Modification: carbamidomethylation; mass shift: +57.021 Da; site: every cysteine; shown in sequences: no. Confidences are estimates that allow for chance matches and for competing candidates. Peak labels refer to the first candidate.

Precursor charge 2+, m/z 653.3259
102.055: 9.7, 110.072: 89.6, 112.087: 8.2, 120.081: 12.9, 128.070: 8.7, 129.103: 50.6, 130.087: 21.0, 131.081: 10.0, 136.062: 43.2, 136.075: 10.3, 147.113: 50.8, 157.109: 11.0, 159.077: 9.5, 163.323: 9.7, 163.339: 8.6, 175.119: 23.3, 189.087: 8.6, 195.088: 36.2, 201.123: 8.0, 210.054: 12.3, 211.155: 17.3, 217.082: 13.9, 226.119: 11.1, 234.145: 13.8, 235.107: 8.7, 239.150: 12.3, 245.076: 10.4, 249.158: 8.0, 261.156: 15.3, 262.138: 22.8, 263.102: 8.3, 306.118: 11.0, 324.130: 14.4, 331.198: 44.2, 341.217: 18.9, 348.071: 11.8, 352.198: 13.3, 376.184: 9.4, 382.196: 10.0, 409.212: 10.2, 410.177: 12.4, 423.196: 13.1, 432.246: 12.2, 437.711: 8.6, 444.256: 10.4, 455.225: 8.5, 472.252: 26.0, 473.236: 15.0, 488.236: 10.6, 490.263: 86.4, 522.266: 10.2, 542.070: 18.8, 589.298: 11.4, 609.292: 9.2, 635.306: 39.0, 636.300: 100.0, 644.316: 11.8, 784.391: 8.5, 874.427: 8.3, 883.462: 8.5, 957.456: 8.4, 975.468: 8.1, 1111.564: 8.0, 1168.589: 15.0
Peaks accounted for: 147.113 y1, 234.145 y2, 331.198 y3, 432.246 y4, 784.391 y7, 883.462 y8, 1111.564 y10, 1168.589 y11, 195.088 b2, 324.130 b3, 423.196 b4, 522.266 b5, 609.292 b6, 874.427 b8, 437.711 b8 2+, 975.468 b9, 488.236 b9 2+, 129.103 y1-H2O, 130.087 y1-NH3, 306.118 b3-H2O, 957.456 b9-H2O, 644.316 p-H2O 2+, 102.055 imm. E, 110.072 imm. H
Putative IDs:
- HGEVVSHQTPSK - good
Modifications: none; Elemental formula: C55H88N18O19; Theoretical neutral mass: 1304.6473 Da; Backbone bonds with an ion: 10 of 11; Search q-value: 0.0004; Source protein: Nucleoporin NUP35 (npp-19, Q09601); Location: 221-232; Neutral mass: 1304.637 Da

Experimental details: The study covers Caenorhabditis elegans and Homo sapiens. Cleavage enzyme: trypsin. Data were collected with HCD fragmentation on Q Exactive HF.